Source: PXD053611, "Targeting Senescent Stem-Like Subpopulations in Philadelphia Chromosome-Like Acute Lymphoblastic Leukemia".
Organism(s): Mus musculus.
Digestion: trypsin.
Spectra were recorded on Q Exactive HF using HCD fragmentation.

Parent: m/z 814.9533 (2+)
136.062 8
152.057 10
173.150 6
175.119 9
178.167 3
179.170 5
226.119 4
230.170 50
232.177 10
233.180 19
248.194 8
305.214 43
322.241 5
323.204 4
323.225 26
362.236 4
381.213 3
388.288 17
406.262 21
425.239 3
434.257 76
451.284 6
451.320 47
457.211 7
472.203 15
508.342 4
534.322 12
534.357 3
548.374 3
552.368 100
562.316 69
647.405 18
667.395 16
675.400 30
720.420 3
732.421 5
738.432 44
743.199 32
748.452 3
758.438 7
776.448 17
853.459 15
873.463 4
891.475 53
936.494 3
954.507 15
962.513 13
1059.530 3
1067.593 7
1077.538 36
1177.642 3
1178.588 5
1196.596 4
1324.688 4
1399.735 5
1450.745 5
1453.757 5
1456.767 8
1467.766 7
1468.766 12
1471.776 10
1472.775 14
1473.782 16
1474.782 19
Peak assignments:
451.320 y1
552.368 y2
667.395 y3
738.432 y4
853.459 y5
954.507 y6
1067.593 y7
434.257 b1
562.316 b2
675.400 b3
776.448 b4
891.475 b5
962.513 b6
1077.538 b7
1178.588 b8
534.357 y2-H2O
720.420 y4-H2O
936.494 y6-H2O
1177.642 y8-H2O
758.438 b4-H2O
873.463 b5-H2O
1059.530 b7-H2O
406.262 a1
534.322 a2
647.405 a3
748.452 a4
305.214 cleaved tag
Call: (tmtpro)-EQITDADTK(tmtpro) - very high
PTMs: a TMTpro tag on the N-terminus and a TMTpro tag on K9 | Intensity explained: 64% | Bonds covered: 8 of 8 | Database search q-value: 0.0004 | Species: Mus musculus | Precursor neutral mass: 1627.892 Da